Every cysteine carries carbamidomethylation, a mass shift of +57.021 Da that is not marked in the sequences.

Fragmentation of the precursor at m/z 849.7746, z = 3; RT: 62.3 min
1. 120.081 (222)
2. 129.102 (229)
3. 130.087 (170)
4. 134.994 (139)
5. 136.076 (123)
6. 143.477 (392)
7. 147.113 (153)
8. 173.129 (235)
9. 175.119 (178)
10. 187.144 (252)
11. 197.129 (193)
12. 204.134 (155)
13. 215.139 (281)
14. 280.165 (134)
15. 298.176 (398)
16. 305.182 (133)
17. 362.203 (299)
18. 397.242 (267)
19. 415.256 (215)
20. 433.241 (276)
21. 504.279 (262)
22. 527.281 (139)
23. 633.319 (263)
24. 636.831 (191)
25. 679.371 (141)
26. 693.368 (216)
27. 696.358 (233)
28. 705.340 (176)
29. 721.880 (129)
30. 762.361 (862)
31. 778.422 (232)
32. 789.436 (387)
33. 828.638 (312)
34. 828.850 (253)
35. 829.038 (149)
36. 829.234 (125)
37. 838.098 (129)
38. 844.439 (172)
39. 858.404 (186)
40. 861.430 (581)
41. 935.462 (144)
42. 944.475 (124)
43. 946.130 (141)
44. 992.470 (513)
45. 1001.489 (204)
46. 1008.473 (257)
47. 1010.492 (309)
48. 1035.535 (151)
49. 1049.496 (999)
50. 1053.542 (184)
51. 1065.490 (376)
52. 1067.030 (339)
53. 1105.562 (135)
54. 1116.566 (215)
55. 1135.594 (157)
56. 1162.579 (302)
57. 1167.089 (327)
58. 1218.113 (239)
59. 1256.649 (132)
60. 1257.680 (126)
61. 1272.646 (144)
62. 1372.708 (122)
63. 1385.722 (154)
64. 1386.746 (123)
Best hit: not identified
Observed mass: 2546.302 Da

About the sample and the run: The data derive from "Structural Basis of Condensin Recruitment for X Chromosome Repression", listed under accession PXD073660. Origin (species): Caenorhabditis elegans. Recombinant proteins cross-linked with 0.5 mM BS3, cross-linked bands excised from SDS-PAGE, in-gel trypsin digest; Vanquish Neo with 50 cm µPAC Neo column, 60 min gradient; Orbitrap Ascend DDA, stepped HCD. Experimental condition: treatment: BS3 cross-linking; dose: 0.5 mM BS3; extract: in-gel trypsin digest of cross-linked bands. Proteins were proteolysed with trypsin. Measured on Orbitrap Ascend.